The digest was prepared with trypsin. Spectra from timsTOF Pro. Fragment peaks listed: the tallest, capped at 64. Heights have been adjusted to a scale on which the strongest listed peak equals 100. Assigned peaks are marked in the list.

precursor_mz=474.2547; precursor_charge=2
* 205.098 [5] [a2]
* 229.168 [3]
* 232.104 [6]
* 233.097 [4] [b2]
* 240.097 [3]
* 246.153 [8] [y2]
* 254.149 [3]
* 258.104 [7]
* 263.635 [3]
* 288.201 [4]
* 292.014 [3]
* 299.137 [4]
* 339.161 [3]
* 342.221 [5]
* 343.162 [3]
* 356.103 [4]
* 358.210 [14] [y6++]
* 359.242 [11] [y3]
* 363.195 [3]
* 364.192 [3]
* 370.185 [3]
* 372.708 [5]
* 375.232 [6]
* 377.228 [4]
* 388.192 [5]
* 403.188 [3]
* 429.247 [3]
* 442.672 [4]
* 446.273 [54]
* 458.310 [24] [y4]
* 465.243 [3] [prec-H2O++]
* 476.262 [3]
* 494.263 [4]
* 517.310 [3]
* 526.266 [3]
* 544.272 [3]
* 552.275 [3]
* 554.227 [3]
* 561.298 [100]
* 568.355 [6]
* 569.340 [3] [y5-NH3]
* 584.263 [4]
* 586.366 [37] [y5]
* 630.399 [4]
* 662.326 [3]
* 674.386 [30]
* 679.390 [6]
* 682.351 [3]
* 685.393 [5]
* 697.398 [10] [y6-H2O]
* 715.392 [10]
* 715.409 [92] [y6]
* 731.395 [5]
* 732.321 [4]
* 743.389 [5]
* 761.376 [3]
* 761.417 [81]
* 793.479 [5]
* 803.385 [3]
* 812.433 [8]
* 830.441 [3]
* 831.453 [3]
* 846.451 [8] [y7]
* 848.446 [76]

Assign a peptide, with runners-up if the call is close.
TMEQVLAR (prob. 99%)
Likely interfering peptide: VSSLDASLR (2+), giving y2 288.201, y3 375.232, y4 446.273, y5 561.298, y6 674.386, y7 761.417, y8 848.446